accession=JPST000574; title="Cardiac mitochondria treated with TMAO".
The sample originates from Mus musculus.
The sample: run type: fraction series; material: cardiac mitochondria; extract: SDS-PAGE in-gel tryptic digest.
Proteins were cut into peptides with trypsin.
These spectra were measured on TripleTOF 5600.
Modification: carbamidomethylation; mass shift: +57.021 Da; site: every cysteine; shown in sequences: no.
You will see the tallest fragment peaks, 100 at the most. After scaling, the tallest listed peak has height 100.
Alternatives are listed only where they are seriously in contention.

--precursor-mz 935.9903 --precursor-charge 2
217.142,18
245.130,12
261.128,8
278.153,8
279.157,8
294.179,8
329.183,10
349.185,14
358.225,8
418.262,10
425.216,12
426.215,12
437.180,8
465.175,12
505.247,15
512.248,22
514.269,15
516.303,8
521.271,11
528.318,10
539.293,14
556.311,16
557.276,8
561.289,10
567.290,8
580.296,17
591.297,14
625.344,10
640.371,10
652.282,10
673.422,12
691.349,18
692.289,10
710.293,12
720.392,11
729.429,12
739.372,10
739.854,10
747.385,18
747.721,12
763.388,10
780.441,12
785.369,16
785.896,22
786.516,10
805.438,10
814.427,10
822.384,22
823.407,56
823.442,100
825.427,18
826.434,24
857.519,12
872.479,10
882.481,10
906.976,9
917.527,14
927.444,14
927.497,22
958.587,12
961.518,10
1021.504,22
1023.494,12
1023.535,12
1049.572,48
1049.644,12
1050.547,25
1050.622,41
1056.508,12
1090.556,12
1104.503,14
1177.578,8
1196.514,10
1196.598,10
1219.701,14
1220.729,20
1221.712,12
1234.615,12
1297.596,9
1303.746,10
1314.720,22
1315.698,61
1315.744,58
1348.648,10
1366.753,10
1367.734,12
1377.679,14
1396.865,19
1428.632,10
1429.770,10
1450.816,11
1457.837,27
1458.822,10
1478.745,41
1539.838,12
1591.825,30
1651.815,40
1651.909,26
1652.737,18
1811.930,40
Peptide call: MLLM[Oxidation]M[Oxidation]GLLLPLTYAMK
Estimated confidence: highly likely, 95%
Next best: none
Chemical formula: C85H147N17O21S4
Cleavages seen: 8 of 15
Protein: Cytochrome c1, heme protein, mitochondrial (Cyc1, Q9D0M3)
Residues: 292-307
Protein's organism: Mus musculus
Labelled peaks:
278.15: y2
349.19: y3
512.25: y4
823.44: y7
1219.70: y11
1366.75: y12
245.13: b2
505.25: b4
652.28: b5
822.38: b7
261.13: y2-NH3
516.30: y9-H2O++